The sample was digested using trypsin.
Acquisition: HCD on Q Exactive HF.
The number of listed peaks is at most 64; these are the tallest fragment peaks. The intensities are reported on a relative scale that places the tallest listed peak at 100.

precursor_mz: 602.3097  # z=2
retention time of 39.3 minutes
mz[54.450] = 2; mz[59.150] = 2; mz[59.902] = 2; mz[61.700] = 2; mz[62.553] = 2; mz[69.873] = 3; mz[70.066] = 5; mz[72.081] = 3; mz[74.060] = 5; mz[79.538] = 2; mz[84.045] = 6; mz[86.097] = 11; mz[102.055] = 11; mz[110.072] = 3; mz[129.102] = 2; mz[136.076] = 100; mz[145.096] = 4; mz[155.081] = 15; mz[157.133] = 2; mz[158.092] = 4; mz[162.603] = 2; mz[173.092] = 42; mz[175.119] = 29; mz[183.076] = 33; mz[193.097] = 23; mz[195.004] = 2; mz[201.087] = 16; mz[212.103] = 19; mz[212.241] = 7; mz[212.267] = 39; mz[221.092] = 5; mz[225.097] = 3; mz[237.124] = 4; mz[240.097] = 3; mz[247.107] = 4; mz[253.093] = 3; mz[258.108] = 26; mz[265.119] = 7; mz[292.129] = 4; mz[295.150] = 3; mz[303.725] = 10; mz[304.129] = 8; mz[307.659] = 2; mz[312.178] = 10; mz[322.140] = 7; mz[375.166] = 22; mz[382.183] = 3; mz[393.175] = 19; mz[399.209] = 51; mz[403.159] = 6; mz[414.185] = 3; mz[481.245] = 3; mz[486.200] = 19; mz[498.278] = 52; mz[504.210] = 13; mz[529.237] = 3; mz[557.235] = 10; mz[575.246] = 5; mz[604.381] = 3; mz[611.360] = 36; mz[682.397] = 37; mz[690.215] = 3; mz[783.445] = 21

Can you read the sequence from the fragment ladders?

The 2+ precursor at m/z 602.3097 corresponds to a neutral mass of 1202.605 Da.

y-ion ladder, read starting at the C-terminus, from H2O plus a proton (19.018):
y1 175.119: +156.101 = R
y2 312.178: +137.059 = H
y3 399.209: +87.031 = S
y4 498.278: +99.069 = V
y5 611.360: +113.082 = L/I
y6 682.397: +71.037 = A
y7 783.445: +101.048 = T
MH+ - last y ion: 420.17 = an unassigned stretch

From a start of one proton (1.007), the b ions read from the N-terminal end:
b2 201.087: +200.080 = maybe A + E, or C + P; order not shown
b3 258.108: +57.021 = G

The complement of y 783.445 lies 163.07 from b 258.108: Y

From these steps alone: (200.080 Da)GYTALVSHR. I and L are not distinguished.

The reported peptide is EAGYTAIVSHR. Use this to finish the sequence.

200.080: EA, 200.080 by calculation
Its calculated mass is 1202.604 Da, and the precursor gives 1202.605.

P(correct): 99%
Ions assigned: [(72.081, "imm(V)"), (74.060, "imm(T)"), (84.045, "imm(E-18)"), (86.097, "imm(L/I)"), (102.055, "a1"), (110.072, "imm(H)"), (136.076, "imm(Y)"), (158.092, "y1-17"), (173.092, "a2"), (175.119, "y1"), (183.076, "b2-18"), (193.097, "int. GY-28"), (201.087, "b2"), (221.092, "int. GY"), (225.097, "int. SH"), (237.124, "int. YT-28"), (240.097, "b3-18"), (247.107, "int. YT-18"), (258.108, "b3"), (265.119, "int. YT"), (292.129, "int. AGY"), (295.150, "y2-17"), (304.129, "int. GYT-18"), (312.178, "y2"), (322.140, "int. GYT"), (382.183, "y3-17"), (393.175, "int. AGYT"), (399.209, "y3"), (403.159, "b4-18"), (498.278, "y4"), (504.210, "b5-18"), (575.246, "b6-18"), (611.360, "y5"), (682.397, "y6"), (783.445, "y7")]